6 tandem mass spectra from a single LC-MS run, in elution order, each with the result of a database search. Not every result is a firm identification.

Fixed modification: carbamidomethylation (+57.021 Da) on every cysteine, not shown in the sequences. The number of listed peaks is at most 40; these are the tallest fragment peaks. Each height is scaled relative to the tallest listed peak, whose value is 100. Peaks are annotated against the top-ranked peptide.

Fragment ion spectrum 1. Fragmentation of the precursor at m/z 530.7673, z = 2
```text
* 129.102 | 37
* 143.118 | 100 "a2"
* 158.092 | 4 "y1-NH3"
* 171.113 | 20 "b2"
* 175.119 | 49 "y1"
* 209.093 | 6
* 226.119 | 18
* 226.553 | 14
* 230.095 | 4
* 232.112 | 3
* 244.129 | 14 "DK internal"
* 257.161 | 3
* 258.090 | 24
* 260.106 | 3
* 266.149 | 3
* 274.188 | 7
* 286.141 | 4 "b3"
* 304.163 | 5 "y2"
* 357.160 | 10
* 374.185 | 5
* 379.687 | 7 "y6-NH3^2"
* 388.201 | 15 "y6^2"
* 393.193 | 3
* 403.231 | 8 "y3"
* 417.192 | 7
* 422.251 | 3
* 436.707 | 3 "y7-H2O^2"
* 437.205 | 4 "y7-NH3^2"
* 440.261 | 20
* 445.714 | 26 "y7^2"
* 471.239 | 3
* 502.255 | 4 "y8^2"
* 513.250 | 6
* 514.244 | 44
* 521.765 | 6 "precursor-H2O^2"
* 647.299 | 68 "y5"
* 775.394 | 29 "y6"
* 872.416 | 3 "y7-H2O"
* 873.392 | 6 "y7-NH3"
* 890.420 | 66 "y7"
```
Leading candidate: GIDKDEVER
Confidence: 0.99

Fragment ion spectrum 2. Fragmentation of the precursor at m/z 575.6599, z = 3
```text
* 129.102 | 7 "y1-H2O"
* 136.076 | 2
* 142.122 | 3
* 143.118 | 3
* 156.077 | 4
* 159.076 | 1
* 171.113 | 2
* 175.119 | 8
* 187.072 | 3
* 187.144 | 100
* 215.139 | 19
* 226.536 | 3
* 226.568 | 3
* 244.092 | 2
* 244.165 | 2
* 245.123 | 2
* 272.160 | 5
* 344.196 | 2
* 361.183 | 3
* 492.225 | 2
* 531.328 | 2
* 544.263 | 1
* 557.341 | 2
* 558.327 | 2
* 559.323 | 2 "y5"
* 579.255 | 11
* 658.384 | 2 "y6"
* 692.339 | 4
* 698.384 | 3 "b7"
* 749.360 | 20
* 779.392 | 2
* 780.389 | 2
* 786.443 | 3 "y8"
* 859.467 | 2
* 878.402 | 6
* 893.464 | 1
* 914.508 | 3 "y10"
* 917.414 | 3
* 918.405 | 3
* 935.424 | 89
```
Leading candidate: GKAEIQAIGAGAVNQAVK
Confidence: 0.90
Likely also present: TIGEGLSMGER/2 at m/z 575.28, with y1 175.119, b2 215.139, b3 272.160, y3 361.183, y4 492.225, y5 579.255, y6 692.339, y7 749.360, y8 878.402, y9 935.424

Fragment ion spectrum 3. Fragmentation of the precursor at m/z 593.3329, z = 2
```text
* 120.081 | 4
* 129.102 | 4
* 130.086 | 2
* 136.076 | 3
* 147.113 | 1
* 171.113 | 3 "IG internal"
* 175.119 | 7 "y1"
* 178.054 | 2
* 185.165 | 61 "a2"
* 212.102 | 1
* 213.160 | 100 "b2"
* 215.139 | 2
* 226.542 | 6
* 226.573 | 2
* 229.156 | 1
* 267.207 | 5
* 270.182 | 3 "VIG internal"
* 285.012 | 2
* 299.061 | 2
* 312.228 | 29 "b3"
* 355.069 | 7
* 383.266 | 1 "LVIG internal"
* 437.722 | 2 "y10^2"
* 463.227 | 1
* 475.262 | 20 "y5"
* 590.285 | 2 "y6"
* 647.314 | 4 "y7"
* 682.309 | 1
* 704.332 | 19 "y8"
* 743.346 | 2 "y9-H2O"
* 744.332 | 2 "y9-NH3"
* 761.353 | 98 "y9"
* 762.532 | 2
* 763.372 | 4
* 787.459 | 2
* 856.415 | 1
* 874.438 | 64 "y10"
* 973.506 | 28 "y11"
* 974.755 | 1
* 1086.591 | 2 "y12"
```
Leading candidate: VLVIGGGDGGSVR
Confidence: 0.99

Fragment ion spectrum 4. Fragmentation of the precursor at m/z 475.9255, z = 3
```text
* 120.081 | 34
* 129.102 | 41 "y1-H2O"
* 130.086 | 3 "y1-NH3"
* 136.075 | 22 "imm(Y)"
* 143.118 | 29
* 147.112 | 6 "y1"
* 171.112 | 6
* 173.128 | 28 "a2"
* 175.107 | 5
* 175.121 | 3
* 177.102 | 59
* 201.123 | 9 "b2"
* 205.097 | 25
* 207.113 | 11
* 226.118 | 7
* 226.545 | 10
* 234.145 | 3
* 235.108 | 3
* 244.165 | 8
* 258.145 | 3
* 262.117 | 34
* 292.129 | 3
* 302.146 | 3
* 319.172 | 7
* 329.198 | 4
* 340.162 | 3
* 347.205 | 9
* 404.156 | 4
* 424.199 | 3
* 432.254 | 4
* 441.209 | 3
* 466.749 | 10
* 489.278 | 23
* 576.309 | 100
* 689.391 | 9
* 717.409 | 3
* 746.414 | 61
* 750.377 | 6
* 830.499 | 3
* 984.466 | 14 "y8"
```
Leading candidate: LSLKPYGIEYDK
Confidence: 0.30
Alternatives: ISLKPYGIEYDK 0.30

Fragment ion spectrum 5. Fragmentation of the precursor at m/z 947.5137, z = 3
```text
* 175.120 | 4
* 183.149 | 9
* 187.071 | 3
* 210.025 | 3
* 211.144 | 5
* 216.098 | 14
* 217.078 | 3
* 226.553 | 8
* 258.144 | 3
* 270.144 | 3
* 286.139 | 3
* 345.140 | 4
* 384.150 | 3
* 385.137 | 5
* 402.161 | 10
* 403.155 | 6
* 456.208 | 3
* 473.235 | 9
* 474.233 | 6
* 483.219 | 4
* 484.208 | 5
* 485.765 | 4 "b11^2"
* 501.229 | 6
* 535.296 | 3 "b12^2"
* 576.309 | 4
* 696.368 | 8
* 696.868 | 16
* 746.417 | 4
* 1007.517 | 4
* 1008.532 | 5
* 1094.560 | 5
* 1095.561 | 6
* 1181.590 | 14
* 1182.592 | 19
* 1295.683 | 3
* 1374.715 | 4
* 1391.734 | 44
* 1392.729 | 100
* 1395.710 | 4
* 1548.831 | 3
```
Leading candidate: VGHHAVVAAGAVVVDDVEPYTVVAGIPAK
Confidence: 0.50

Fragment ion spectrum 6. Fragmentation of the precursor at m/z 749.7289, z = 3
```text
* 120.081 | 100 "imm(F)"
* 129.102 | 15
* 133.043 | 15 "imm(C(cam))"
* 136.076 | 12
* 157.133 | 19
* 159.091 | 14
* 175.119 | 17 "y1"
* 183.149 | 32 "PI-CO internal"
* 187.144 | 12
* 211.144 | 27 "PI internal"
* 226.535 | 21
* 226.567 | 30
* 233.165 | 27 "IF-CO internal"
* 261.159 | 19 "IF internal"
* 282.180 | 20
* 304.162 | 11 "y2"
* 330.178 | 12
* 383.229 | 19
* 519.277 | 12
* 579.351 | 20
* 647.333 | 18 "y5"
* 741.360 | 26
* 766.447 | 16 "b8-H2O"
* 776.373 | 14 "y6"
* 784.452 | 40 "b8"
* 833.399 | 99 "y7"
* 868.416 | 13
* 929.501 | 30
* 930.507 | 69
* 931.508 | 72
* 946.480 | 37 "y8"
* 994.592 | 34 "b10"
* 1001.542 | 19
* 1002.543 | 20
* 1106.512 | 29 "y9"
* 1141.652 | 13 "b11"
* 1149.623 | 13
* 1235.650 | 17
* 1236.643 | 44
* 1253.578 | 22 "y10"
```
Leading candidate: KALAEGLTPIFCIGETLEER
Confidence: 0.90

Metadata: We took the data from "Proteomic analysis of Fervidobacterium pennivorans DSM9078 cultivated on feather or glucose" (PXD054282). This sample is of Fervidobacterium pennivorans DSM 9078 origin. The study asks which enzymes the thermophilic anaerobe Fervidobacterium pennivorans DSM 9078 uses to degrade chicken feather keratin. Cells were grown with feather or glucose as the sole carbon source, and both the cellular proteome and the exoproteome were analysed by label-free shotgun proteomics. Proteolysis was carried out with trypsin. Instrument: Orbitrap Exploris 480.